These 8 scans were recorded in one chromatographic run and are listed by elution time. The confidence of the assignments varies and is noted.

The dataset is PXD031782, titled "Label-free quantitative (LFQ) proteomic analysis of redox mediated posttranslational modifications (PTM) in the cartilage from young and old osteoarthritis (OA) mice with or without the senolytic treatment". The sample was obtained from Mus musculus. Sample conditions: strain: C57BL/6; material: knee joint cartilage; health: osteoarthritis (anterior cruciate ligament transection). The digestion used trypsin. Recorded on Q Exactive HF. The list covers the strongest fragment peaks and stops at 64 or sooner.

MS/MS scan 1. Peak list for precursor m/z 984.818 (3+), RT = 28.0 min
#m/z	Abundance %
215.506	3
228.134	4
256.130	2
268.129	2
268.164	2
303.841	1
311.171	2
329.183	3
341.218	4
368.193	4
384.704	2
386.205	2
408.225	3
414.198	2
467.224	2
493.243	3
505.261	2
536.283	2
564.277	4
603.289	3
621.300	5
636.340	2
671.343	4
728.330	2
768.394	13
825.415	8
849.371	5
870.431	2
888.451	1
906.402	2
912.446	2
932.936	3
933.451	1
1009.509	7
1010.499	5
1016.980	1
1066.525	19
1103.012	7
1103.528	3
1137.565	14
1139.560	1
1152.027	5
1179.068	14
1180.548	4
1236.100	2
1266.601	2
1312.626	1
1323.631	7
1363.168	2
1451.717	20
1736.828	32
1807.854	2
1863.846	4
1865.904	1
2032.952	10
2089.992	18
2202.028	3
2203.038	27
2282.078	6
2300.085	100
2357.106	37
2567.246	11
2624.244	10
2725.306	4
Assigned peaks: none made
Possible identities: unidentified

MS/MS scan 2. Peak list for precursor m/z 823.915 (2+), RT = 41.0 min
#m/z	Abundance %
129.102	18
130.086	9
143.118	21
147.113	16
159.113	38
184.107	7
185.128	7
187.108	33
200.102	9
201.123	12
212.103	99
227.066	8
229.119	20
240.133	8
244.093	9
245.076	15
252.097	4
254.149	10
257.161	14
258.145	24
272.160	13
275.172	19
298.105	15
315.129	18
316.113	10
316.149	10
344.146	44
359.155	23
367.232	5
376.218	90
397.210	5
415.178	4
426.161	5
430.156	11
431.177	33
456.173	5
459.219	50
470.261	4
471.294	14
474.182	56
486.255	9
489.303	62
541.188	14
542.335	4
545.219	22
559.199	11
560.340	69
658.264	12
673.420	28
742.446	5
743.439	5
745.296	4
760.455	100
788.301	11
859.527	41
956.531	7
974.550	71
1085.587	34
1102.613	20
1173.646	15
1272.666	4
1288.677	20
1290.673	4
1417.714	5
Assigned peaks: y1 at 147.113, y2 at 275.172, y3 at 376.218, y4 at 489.303, y5 at 560.340, y6 at 673.420, y7 at 760.455, y8 at 859.527, y9 at 974.550, y10 at 1102.613, y11 at 1173.646, y12 at 1288.677, y13 at 1417.714, b3 at 359.155, b4 at 474.182, b5 at 545.219, b7 at 788.301, y1-H2O at 129.102, y1-NH3 at 130.086, y2-H2O at 257.161, y2-NH3 at 258.145, y4-H2O at 471.294, y7-H2O at 742.446, y9-H2O at 956.531, y10-NH3 at 1085.587, b2-H2O at 212.103, b4-H2O at 456.173, internal VS-CO at 159.113, internal LA at 185.128, internal VS at 187.108, internal AQ at 200.102, internal SL at 201.123, internal ED-H2O at 227.066, internal VE at 229.119, internal QD at 244.093, internal ED at 245.076, internal SLA-H2O at 254.149, internal SLA at 272.160, internal EDA-H2O at 298.105, internal DAQ at 315.129, internal EDA at 316.113, internal VED at 344.146, internal DAQD at 430.156
Possible identities:
#1 (carb)-SVEDAQDVSLALTQK | good
Molecular formula: C68H115N19O28; Monoisotopic mass: 1645.8159 Da; Intensity explained: 84%; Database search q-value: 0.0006; Organism: Mus musculus

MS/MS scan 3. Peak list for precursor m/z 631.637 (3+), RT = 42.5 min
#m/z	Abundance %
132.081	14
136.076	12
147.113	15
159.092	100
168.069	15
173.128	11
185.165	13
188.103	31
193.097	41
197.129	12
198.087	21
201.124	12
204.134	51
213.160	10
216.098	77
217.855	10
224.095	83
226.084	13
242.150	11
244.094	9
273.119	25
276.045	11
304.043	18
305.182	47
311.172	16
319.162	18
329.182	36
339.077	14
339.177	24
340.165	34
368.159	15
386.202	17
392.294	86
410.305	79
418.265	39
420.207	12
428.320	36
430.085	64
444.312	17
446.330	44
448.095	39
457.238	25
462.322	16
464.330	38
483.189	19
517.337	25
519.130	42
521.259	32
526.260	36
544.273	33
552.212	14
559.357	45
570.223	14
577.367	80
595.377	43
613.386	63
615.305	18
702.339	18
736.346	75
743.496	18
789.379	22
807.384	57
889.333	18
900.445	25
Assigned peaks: y1 at 147.113, y2 at 204.134, y3 at 319.162, y4 at 420.207, y5 at 521.259, y7 at 736.346, y8 at 807.384, b2 at 216.098, b3 at 329.182, b4 at 457.238, b5 at 544.273, b8 at 900.445, y8-H2O at 789.379, b2-H2O at 198.087, b3-H2O at 311.172, b5-H2O at 526.260, a2 at 188.103, immonium W at 159.092
Possible identities:
#1 (cam)-SALQSINEWASQTTDGK | fair

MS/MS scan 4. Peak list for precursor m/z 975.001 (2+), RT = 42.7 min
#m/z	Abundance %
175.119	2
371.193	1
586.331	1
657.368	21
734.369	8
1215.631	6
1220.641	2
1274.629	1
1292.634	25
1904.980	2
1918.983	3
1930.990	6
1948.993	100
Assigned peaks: y1 at 175.119, y5 at 586.331, y6 at 657.368, y12 at 1215.631, b4 at 371.193, b7 at 734.369, b13 at 1292.634, b13-H2O at 1274.629, precursor at 1948.993
Possible identities:
#1 SSPVIIDASTAIDAPSNLR, carrying a sodium ion in place of a proton (+21.982 Da) at an undetermined site | tentative

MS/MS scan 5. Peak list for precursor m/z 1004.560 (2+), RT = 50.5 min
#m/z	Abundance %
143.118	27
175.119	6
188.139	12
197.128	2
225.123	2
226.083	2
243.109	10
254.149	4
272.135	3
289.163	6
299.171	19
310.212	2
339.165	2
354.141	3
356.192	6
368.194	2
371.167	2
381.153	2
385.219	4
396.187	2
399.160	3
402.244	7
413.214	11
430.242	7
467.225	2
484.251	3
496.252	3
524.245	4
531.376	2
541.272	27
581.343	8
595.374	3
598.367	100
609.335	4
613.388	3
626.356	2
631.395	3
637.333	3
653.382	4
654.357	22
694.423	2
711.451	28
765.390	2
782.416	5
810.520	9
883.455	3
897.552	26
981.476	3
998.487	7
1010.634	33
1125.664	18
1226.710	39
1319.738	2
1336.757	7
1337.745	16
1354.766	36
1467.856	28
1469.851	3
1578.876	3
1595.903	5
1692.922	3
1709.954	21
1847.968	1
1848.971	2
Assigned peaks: y1 at 175.119, y2 at 289.163, y3 at 402.244, y5 at 598.367, y6 at 711.451, y7 at 810.520, y8 at 897.552, y9 at 1010.634, y10 at 1125.664, y11 at 1226.710, y12 at 1354.766, y13 at 1467.856, y14 at 1595.903, y15 at 1709.954, b2 at 299.171, b3 at 413.214, b4 at 541.272, b5 at 654.357, b6 at 782.416, b7 at 883.455, b8 at 998.487, y2-NH3 at 272.135, y5-NH3 at 581.343, y6-NH3 at 694.423, y12-H2O at 1336.757, y12-NH3 at 1337.745, y14-NH3 at 1578.876, y15-NH3 at 1692.922, b3-NH3 at 396.187, b4-NH3 at 524.245, b5-NH3 at 637.333, b6-NH3 at 765.390, a1 at 143.118, a3 at 385.219, internal PV at 197.128, internal QN at 243.109, internal VIP at 310.212, internal NQL at 356.192, internal QNQ at 371.167, internal QNQL at 484.251
Possible identities:
#1 (cam)-LQNQLQTDLSVIPVINR | speculative

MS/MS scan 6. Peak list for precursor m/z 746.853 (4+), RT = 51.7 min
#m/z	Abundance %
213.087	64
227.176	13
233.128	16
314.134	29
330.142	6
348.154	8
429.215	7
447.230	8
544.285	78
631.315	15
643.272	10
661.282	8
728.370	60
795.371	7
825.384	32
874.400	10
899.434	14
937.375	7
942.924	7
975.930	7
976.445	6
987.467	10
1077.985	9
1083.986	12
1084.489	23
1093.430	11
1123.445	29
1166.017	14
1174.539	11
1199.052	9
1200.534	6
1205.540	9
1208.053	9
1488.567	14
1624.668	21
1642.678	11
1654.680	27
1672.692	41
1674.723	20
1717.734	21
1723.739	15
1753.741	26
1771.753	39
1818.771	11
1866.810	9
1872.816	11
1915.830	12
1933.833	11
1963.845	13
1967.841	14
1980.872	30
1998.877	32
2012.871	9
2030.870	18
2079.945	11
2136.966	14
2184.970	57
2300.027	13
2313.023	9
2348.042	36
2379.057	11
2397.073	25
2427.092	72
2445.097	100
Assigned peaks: y4 at 447.230, y5 at 544.285, y6 at 631.315, y7 at 728.370, y9 at 899.434, y11 at 1123.445, y14 at 1488.567, y16 at 1672.692, y17 at 1771.753, y18++ at 942.924, y19 at 1998.877, y21 at 2184.970, y22 at 2348.042, y22++ at 1174.539, y23 at 2445.097, b2 at 227.176, y4-H2O at 429.215, y8-NH3 at 825.384, y16-H2O at 1654.680, y17-H2O at 1753.741, y18-H2O at 1866.810, y19-H2O at 1980.872, y20-H2O at 2079.945, y21-H2O++ at 1083.986, y21-NH3++ at 1084.489, y22-NH3++ at 1166.017, y23-H2O at 2427.092, internal PD at 213.087, internal PDT at 314.134, internal PYS-H2O at 330.142, internal PYS at 348.154, internal PDTPYS at 661.282
Possible identities:
#1 LIPDTPYSVNIVALYSDGEGNPSPSQGR with a calcium ion in place of two protons (+37.947 Da); the site is not settled | good
Organism: Mus musculus

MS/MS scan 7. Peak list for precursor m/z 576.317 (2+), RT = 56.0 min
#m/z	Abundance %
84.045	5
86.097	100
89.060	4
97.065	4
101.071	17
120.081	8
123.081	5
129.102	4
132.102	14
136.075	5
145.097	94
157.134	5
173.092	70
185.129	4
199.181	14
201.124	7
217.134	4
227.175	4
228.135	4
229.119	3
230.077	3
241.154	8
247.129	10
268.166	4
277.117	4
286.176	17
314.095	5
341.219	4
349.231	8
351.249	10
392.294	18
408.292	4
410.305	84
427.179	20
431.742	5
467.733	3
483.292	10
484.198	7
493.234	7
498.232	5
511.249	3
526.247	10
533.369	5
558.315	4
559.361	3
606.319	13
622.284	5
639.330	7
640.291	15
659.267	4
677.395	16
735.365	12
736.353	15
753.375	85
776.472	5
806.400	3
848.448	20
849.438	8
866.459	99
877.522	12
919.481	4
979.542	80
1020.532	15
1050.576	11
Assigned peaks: y1 at 132.102, y4 at 427.179, y5 at 526.247, y6 at 639.330, y7 at 753.375, y8 at 866.459, y9 at 979.542, y10 at 1050.576, b2 at 173.092, b3 at 286.176, b10 at 1020.532, y7-H2O at 735.365, y7-NH3 at 736.353, y8-H2O at 848.448, y8-NH3 at 849.438, b3-H2O at 268.166, a2 at 145.097, internal AL-CO at 157.134, internal AL at 185.129, internal LL-CO at 199.181, internal LL at 227.175, internal LN at 228.135, internal LLN at 341.219, immonium L/I at 86.097
Possible identities:
#1 TALLNLVGTDL + a sodium ion in place of a proton (+21.982 Da) (site open) | good
Organism: Mus musculus

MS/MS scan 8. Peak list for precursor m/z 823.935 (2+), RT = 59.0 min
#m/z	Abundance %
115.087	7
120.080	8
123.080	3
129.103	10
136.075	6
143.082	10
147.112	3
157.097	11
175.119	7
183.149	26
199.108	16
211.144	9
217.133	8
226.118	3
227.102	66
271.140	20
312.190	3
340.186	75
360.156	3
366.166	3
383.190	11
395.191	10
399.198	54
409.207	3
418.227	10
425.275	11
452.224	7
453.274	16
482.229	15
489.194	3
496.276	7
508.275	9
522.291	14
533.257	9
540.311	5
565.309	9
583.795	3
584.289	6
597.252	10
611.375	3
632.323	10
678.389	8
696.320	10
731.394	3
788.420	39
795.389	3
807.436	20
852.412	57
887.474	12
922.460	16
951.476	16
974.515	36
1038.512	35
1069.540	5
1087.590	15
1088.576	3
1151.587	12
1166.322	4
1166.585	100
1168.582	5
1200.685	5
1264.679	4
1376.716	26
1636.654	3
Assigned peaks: y1 at 147.112, y3 at 395.191, y4 at 482.229, y5 at 597.252, y6 at 696.320, y7 at 795.389, y8 at 852.412, y9 at 951.476, y10 at 1038.512, y11 at 1151.587, y12 at 1264.679, b1 at 157.097, b3 at 383.190, b4 at 496.276, y4-CH4SO at 418.227, y5-CH4SO at 533.257, y6-CH4SO at 632.323, y7-CH4SO at 731.394, y10-CH4SO at 974.515, y11-CH4SO at 1087.590, y12-CH4SO at 1200.685, b6-H2O at 678.389, a1 at 129.103, internal PEL at 340.186
Possible identities:
#1 (carb)-IPELLSVGVVDSM(ox)TK | fair